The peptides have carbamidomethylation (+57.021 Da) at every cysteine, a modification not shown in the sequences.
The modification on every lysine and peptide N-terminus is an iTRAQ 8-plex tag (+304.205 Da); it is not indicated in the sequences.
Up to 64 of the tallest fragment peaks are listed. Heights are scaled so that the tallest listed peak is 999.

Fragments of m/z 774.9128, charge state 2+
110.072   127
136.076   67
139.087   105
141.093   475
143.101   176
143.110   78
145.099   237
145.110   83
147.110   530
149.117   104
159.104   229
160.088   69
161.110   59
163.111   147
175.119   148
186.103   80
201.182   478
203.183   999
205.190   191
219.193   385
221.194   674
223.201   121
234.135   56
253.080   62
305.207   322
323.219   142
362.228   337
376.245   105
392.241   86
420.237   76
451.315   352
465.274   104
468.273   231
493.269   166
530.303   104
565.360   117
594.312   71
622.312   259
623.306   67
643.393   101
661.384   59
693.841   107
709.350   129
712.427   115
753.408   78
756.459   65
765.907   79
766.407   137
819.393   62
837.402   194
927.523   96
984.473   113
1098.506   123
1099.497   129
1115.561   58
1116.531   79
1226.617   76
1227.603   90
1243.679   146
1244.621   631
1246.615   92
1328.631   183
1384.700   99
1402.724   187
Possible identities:
  GMESQFNK: high, 99%
Modifications: only the fixed ones; Monoisotopic mass: 1547.8227 Da; Precursor mass error: -7.5 ppm; Share of listed intensity explained: 21%; Peptide ends: one end was not made by the enzyme; Order not shown by the fragments: none
Identified fragments: b1 (362.228), y1 (451.315), a2 (465.274), b2 (493.269), y2 (565.360), y7(2+) (594.312), b3 (622.312), b4 (709.350), y3 (712.427), prec-H2O(2+) (765.907), prec-NH3(2+) (766.407), b5-H2O (819.393), b5 (837.402), y5 (927.523), b6 (984.473), b7 (1098.506)

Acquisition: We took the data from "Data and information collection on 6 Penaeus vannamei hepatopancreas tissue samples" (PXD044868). The sample originates from Penaeus vannamei. Recorded for this sample: material: hepatopancreas; treatment: white spot syndrome virus infection; time: 12 h post infection. The proteins had been digested by trypsin. For these measurements the instrument was Q Exactive HF.